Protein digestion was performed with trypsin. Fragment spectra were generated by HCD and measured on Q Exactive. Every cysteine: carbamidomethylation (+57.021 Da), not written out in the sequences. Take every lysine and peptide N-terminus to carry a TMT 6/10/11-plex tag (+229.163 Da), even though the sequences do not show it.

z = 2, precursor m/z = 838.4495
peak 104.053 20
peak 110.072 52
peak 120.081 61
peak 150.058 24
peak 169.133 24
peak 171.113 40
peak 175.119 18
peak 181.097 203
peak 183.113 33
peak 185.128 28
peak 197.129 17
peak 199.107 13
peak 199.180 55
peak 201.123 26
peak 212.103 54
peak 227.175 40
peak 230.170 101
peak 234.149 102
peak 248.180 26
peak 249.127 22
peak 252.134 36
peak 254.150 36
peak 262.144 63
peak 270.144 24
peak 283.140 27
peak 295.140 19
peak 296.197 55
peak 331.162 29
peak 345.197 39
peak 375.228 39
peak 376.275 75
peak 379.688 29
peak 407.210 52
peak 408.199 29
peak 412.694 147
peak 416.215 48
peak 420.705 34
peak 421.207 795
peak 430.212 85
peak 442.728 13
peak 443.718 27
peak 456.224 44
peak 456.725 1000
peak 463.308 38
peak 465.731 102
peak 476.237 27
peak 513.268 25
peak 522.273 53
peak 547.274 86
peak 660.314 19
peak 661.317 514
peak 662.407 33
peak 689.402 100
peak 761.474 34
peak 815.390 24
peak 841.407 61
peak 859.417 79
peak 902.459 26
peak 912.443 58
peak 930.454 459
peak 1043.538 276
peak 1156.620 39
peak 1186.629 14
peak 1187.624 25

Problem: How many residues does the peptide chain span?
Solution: Residue count: 14.

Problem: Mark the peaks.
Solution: {"immonium M": 104.053, "y1": 150.058, "cleaved tag": 230.170, "y2": 249.127, "int. PTA-H2O": 252.134, "int. PTA": 270.144, "int. ANP": 283.140, "b1": 345.197, "b2": 476.237, "b3": 547.274, "b4": 661.317, "b6-H2O": 841.407, "b6": 859.417, "a7": 902.459, "b7-H2O": 912.443, "b7": 930.454, "b8": 1043.538, "b9": 1156.620}

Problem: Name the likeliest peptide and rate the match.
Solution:
1. DMANPTALLLSAVM (secure, 99%)

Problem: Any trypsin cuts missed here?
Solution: No missed cleavages.

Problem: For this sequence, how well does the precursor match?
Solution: With a calculated m/z of 838.4517, the error comes to -2.6 ppm.

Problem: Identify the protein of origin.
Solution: Isocitrate dehydrogenase [NAD] subunit alpha, mitochondrial (Idh3a, Q9D6R2), residues 300 to 313.